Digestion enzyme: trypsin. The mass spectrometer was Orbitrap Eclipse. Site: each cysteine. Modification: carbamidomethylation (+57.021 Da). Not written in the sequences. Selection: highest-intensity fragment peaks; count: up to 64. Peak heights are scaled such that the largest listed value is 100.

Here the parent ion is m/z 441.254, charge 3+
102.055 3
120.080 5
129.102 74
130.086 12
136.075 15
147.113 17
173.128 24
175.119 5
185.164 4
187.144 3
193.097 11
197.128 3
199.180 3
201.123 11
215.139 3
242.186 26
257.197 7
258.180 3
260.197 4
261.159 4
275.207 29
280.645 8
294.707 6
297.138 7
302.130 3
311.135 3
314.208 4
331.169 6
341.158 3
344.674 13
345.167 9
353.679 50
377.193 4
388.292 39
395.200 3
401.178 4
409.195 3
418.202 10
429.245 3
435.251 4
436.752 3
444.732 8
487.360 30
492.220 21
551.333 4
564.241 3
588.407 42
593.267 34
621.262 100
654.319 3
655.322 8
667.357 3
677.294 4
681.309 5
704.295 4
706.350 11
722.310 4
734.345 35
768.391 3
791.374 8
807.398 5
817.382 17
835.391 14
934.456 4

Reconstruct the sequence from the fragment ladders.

Taking the precursor at m/z 441.254 with its charge of 3+, we get a neutral mass of 1320.740 Da.

Beginning at water plus a proton (19.018), read the y ions from the C-terminus:
y1 147.113: +128.095 = K
y2 275.207: +128.094 = K
y3 388.292: +113.085 = L/I
y4 487.360: +99.068 = V
y5 588.407: +101.047 = T
From the end of the y ladder to the whole peptide (MH+): 733.34 = a gap that this step does not resolve

b series read N-terminus first; origin at a proton (1.007):
b? 377.193: +376.186 = a gap that this step does not resolve
b? 492.220: +115.027 = D
b? 621.262: +129.042 = E
b? 734.345: +113.083 = L/I
b? 835.391: +101.046 = T
b? 934.456: +99.065 = V
Beyond the last b ion, up to the whole peptide (MH+, less water): 369.28 = a gap that this step does not resolve

That gives {376.186}DELTVLKK; these steps do not settle the rest. Leu and Ile weigh the same, so both are written L.

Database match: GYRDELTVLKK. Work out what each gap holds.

The gap of 376.186 is GYR, calculated 376.186.
The whole peptide comes to 1320.740 Da, against 1320.740 measured.

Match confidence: 0.99
Peak labels:
  621.262 b5
  129.102 y1-H2O
  588.407 y5
  388.292 y3
  734.345 b6
  593.267 a5
  487.360 y4
  275.207 y2
  242.186 internal-LK
  173.128 internal-TV-CO
  492.220 b4
  147.113 y1
  817.382 b7-H2O
  136.075 imm(Y)
  835.391 b7
  130.086 y1-NH3
  706.350 a6
  193.097 a2
  201.123 internal-TV
  418.202 b7++
  257.197 y2-H2O
  294.707 y5++
  807.398 a7
  551.333 y9++
  934.456 b8
  314.208 internal-LTV
  435.251 p-H2O+++
  377.193 b3
  401.178 internal-RDE
  258.180 y2-NH3
  302.130 b5-H2O++
  215.139 internal-LT
  564.241 internal-YRDE
  187.144 internal-LT-CO
  311.135 b5++
  102.055 imm(E)
  409.195 b7-H2O++
  197.128 internal-LT-H2O